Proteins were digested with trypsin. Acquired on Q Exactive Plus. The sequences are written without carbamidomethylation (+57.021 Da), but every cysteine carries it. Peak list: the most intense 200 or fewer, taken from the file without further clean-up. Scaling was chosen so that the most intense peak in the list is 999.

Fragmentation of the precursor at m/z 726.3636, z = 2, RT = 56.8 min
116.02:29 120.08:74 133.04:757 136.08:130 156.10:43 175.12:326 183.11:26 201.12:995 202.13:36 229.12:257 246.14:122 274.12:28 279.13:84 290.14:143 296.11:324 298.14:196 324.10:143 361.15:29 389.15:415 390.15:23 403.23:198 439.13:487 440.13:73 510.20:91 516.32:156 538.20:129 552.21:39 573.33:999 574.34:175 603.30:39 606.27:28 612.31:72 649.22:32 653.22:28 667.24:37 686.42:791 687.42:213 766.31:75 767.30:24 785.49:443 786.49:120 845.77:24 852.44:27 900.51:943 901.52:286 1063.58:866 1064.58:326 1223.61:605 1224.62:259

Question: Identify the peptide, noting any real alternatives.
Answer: DICYDVLGLLDR (very high, 99%)

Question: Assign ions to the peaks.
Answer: 133.04 (Imm-C(cam)) | 136.08 (Imm-Y) | 175.12 (y(1)) | 201.12 (a(2)) | 202.13 (a(2) isotope) | 229.12 (b(2)) | 274.12 (IC internal) | 290.14 (y(2)) | 296.11 (CY-28 internal) | 324.10 (CY internal) | 361.15 (a(3)) | 389.15 (b(3)) | 390.15 (b(3) isotope) | 403.23 (y(3)) | 439.13 (CYD internal) | 440.13 (CYD internal isotope) | 516.32 (y(4)) | 538.20 (CYDV internal) | 552.21 (b(4)) | 573.33 (y(5)) | 574.34 (y(5) isotope) | 603.30 (y(10)-18^2) | 612.31 (y(10)^2) | 667.24 (b(5)) | 686.42 (y(6)) | 687.42 (y(6) isotope) | 766.31 (b(6)) | 767.30 (b(6) isotope) | 785.49 (y(7)) | 786.49 (y(7) isotope) | 900.51 (y(8)) | 901.52 (y(8) isotope) | 1063.58 (y(9)) | 1064.58 (y(9) isotope) | 1223.61 (y(10)) | 1224.62 (y(10) isotope)